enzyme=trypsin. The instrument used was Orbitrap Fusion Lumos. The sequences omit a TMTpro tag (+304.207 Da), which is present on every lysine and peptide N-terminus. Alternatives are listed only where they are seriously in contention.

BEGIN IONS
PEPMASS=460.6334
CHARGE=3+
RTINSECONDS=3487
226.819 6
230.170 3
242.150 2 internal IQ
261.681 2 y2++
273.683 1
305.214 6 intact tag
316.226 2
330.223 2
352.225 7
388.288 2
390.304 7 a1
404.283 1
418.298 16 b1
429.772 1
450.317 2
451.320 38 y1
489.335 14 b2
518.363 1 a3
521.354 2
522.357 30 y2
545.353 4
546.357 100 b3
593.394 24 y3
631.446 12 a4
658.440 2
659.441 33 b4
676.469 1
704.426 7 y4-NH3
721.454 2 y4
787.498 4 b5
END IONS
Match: IAGIQAAK
Est. probability: 0.99
Other possibilities: none in contention
Modified residues: only the fixed ones
Calculated monoisotopic mass: 1378.8793 Da
Precursor error: -0.7 ppm
Explained intensity: 89%
Backbone bonds with an ion: 7 of 7
Precursor neutral mass: 1378.878 Da